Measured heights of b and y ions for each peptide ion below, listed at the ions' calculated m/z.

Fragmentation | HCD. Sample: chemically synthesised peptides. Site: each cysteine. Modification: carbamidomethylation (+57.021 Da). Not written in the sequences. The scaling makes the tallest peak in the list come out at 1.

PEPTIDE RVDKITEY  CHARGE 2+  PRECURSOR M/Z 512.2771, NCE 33
<peaks>
productMz 182.081, abundance 0.55, annotation y1
productMz 250.153, abundance 0.02, annotation b4++
productMz 256.177, abundance 0.08, annotation b2
productMz 306.695, abundance 0.10, annotation b5++
productMz 311.124, abundance 0.10, annotation y2
productMz 357.219, abundance 0.36, annotation b6++
productMz 371.204, abundance 0.92, annotation b3
productMz 412.171, abundance 0.15, annotation y3
productMz 421.740, abundance 0.62, annotation b7++
productMz 499.299, abundance 1.00, annotation b4
productMz 612.383, abundance 0.86, annotation b5
productMz 653.350, abundance 0.03, annotation y5
productMz 713.430, abundance 0.43, annotation b6
productMz 768.377, abundance 0.02, annotation y6
productMz 842.473, abundance 0.29, annotation b7
</peaks>

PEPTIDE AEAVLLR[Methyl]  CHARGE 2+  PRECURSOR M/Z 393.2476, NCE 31
<peaks>
productMz 189.135, abundance 0.28, annotation y1
productMz 201.087, abundance 0.56, annotation b2
productMz 257.689, abundance 0.01, annotation y4++
productMz 272.124, abundance 0.14, annotation b3
productMz 302.219, abundance 0.15, annotation y2
productMz 415.303, abundance 0.41, annotation y3
productMz 514.371, abundance 0.31, annotation y4
productMz 585.408, abundance 1.00, annotation y5
productMz 714.451, abundance 0.07, annotation y6
</peaks>

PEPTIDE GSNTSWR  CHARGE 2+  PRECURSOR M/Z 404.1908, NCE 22
<peaks>
productMz 145.061, abundance 0.51, annotation b2
productMz 175.119, abundance 0.16, annotation y1
productMz 259.104, abundance 0.07, annotation b3
productMz 275.143, abundance 0.02, annotation y4++
productMz 332.164, abundance 0.27, annotation y5++
productMz 360.151, abundance 0.17, annotation b4
productMz 361.198, abundance 0.33, annotation y2
productMz 375.680, abundance 0.08, annotation y6++
productMz 448.230, abundance 1.00, annotation y3
productMz 549.278, abundance 0.97, annotation y4
productMz 663.321, abundance 0.97, annotation y5
</peaks>

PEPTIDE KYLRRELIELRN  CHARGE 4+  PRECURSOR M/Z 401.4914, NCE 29
<peaks>
productMz 133.061, abundance 0.01, annotation y1
productMz 289.162, abundance 0.04, annotation y2
productMz 401.240, abundance 0.03, annotation b9+++
productMz 402.246, abundance 0.15, annotation y3
productMz 437.933, abundance 0.08, annotation y10+++
productMz 480.293, abundance 0.01, annotation b7++
productMz 492.288, abundance 1.00, annotation y11+++
productMz 531.289, abundance 0.11, annotation y4
productMz 601.356, abundance 0.02, annotation b9++
productMz 644.373, abundance 0.02, annotation y5
productMz 757.457, abundance 0.01, annotation y6
</peaks>

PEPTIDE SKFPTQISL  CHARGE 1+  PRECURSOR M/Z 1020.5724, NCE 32
<peaks>
productMz 216.134, abundance 0.19, annotation b2
productMz 219.134, abundance 0.05, annotation y2
productMz 332.218, abundance 0.04, annotation y3
productMz 363.203, abundance 0.32, annotation b3
productMz 460.277, abundance 0.12, annotation y4
productMz 561.303, abundance 0.08, annotation b5
productMz 658.377, abundance 1.00, annotation y6
productMz 689.362, abundance 0.31, annotation b6
productMz 802.446, abundance 0.67, annotation b7
productMz 805.445, abundance 0.49, annotation y7
productMz 889.478, abundance 0.16, annotation b8
</peaks>

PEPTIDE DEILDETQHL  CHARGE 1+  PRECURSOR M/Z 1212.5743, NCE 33
<peaks>
productMz 245.077, abundance 0.45, annotation b2
productMz 269.161, abundance 1.00, annotation y2
productMz 358.161, abundance 0.61, annotation b3
productMz 397.219, abundance 0.11, annotation y3
productMz 471.245, abundance 0.21, annotation b4
productMz 498.267, abundance 0.23, annotation y4
productMz 586.272, abundance 0.13, annotation b5
productMz 627.310, abundance 0.17, annotation y5
productMz 715.314, abundance 0.13, annotation b6
productMz 742.337, abundance 0.18, annotation y6
productMz 816.362, abundance 0.08, annotation b7
productMz 855.421, abundance 0.10, annotation y7
productMz 944.421, abundance 0.04, annotation b8
productMz 968.505, abundance 0.04, annotation y8
productMz 1081.480, abundance 0.11, annotation b9
productMz 1097.547, abundance 0.03, annotation y9
</peaks>

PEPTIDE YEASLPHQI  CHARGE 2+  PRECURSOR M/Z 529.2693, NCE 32
<peaks>
productMz 132.102, abundance 0.02, annotation y1
productMz 260.160, abundance 0.11, annotation y2
productMz 293.113, abundance 0.69, annotation b2
productMz 364.150, abundance 0.07, annotation b3
productMz 397.219, abundance 0.21, annotation y3
productMz 451.182, abundance 0.02, annotation b4
productMz 494.272, abundance 1.00, annotation y4
productMz 607.356, abundance 0.11, annotation y5
productMz 694.388, abundance 0.16, annotation y6
productMz 765.425, abundance 0.58, annotation y7
productMz 894.468, abundance 0.14, annotation y8
</peaks>

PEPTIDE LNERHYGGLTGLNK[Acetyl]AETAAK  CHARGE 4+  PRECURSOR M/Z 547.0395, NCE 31
<peaks>
productMz 147.113, abundance 0.13, annotation y1
productMz 218.150, abundance 0.16, annotation y2
productMz 228.134, abundance 0.07, annotation b2
productMz 289.187, abundance 0.12, annotation y3
productMz 325.672, abundance 0.01, annotation b5++
productMz 380.714, abundance 0.12, annotation y7++
productMz 390.235, abundance 0.27, annotation y4
productMz 407.204, abundance 0.01, annotation b6++
productMz 435.714, abundance 0.03, annotation b7++
productMz 437.735, abundance 0.07, annotation y8++
productMz 464.225, abundance 0.20, annotation b8++
productMz 513.278, abundance 0.05, annotation b4
productMz 519.277, abundance 0.53, annotation y5
productMz 520.767, abundance 0.20, annotation b9++
productMz 532.615, abundance 0.29, annotation b14+++
productMz 556.294, abundance 0.04, annotation b15+++
productMz 571.291, abundance 0.14, annotation b10++
productMz 590.314, abundance 0.75, annotation y6
productMz 599.802, abundance 1.00, annotation b11++
productMz 650.337, abundance 0.15, annotation b5
productMz 656.344, abundance 0.32, annotation b12++
productMz 691.355, abundance 0.05, annotation y19+++
productMz 713.365, abundance 0.71, annotation b13++
productMz 760.420, abundance 0.23, annotation y7
productMz 798.418, abundance 0.11, annotation b14++
productMz 813.400, abundance 0.10, annotation b6
productMz 833.937, abundance 0.04, annotation b15++
productMz 870.422, abundance 0.05, annotation b7
productMz 874.463, abundance 0.14, annotation y8
productMz 927.443, abundance 0.06, annotation b8
productMz 1040.527, abundance 0.09, annotation b9
productMz 1141.575, abundance 0.01, annotation b10
productMz 1198.596, abundance 0.07, annotation b11
</peaks>

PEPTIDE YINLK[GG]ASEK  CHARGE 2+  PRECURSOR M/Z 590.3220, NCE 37
<peaks>
productMz 147.113, abundance 0.20, annotation y1
productMz 277.155, abundance 0.23, annotation b2
productMz 363.187, abundance 0.23, annotation y3
productMz 391.198, abundance 0.20, annotation b3
productMz 395.227, abundance 0.08, annotation y6++
productMz 434.225, abundance 0.49, annotation y4
productMz 676.362, abundance 0.50, annotation y5
productMz 789.446, abundance 0.38, annotation y6
productMz 903.489, abundance 1.00, annotation y7
productMz 904.489, abundance 0.25, annotation b7
productMz 1016.573, abundance 0.11, annotation y8
</peaks>

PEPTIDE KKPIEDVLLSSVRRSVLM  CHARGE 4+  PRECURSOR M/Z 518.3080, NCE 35
<peaks>
productMz 129.102, abundance 0.19, annotation b2++
productMz 150.058, abundance 0.09, annotation y1
productMz 234.171, abundance 0.01, annotation b4++
productMz 257.197, abundance 0.03, annotation b2
productMz 263.142, abundance 0.03, annotation y2
productMz 356.205, abundance 0.09, annotation b6++
productMz 383.225, abundance 0.08, annotation y10+++
productMz 405.740, abundance 0.04, annotation b7++
productMz 420.920, abundance 0.01, annotation y11+++
productMz 430.760, abundance 0.01, annotation y7++
productMz 462.282, abundance 0.01, annotation b8++
productMz 474.276, abundance 0.02, annotation y8++
productMz 517.792, abundance 0.40, annotation y9++
productMz 574.334, abundance 0.90, annotation y10++
productMz 596.377, abundance 0.02, annotation b5
productMz 605.344, abundance 0.03, annotation y5
productMz 630.876, abundance 1.00, annotation y11++
productMz 648.043, abundance 0.03, annotation y17+++
productMz 680.411, abundance 0.21, annotation y12++
productMz 711.404, abundance 0.07, annotation b6
productMz 737.924, abundance 0.29, annotation y13++
productMz 802.445, abundance 0.08, annotation y14++
productMz 810.472, abundance 0.04, annotation b7
productMz 811.491, abundance 0.02, annotation b14++
productMz 907.514, abundance 0.01, annotation y16++
</peaks>